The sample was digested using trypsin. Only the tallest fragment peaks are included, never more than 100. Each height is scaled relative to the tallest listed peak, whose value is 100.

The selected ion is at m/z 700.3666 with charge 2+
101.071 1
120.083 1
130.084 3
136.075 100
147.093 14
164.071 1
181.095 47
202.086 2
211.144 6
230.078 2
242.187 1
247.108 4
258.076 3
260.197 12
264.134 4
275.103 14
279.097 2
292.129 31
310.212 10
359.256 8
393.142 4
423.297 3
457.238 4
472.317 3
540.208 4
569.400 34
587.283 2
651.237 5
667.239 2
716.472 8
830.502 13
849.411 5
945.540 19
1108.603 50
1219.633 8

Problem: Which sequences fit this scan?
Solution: YQYDNFPLVLK
Certainty: almost certain

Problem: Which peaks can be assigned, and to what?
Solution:
y2 260.197
y5 569.400
y6 716.472
y8 945.540
y9 1108.603
b2 292.129
y1-NH3 130.084
y2-H2O 242.187
y10-NH3 1219.633
b2-NH3 275.103
b5-NH3 667.239
a2 264.134
int. PL 211.144
int. DN 230.078
int. YD 279.097
int. PLV 310.212
int. YDN 393.142
int. PLVL 423.297
int. YDNF 540.208
Imm-Q 101.071
Imm-F 120.083
Imm-Y 136.075

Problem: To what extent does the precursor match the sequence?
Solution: The deviation from the calculated m/z of 700.3665 is +0.2 ppm.

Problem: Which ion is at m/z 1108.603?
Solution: That's y9 at m/z 1108.603, in other words the last 9 residues (YDNFPLVLK), charge 1+.